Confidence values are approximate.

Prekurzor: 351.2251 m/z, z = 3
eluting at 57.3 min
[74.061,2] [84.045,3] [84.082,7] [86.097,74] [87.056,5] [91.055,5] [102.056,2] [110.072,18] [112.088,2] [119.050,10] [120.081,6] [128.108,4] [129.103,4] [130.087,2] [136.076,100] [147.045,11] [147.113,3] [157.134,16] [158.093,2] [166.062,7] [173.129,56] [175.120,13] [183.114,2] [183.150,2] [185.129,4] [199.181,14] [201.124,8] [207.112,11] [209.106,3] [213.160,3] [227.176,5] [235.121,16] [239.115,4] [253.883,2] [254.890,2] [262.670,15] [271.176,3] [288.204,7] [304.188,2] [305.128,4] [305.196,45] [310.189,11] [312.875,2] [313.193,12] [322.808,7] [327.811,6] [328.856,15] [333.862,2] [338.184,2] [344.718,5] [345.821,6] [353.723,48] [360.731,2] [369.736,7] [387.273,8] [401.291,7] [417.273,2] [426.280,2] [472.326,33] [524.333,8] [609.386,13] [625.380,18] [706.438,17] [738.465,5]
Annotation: {"175.120": "y1 +R", "288.204": "y2 +I", "387.273": "y3 +V", "524.333": "y4 +H", "262.670": "y4++", "625.380": "y5 +T", "313.193": "y5++", "738.465": "y6 +L", "369.736": "y6++", "426.280": "y7++ +I", "201.124": "b2 +SI", "158.093": "y1-NH3", "271.176": "y2-NH3", "304.188": "y5-H2O++", "360.731": "y6-H2O++", "417.273": "y7-H2O++", "183.114": "b2-H2O", "173.129": "a2", "338.184": "int THV", "74.061": "T immonium", "86.097": "L/I immonium", "110.072": "H immonium", "112.088": "R-NH3 immonium"}
Proposed peptide: SIILTHVIR, 0.99
PTMs: none | Monoisotopic mass: 1050.6550 Da | Mass error: -1.4 ppm | Backbone bonds with an ion: 7 of 8 | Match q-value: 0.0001 | Source protein: Engulfment and cell motility protein 1 (ELMO1, Q92556) | Taxon: Homo sapiens

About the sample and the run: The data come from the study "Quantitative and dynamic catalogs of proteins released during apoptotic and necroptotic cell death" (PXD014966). The analysed material came from Homo sapiens. Sample conditions: time: 7 h; method: label-free. The peptides come from proteins digested with trypsin. Ion dissociation was performed by HCD.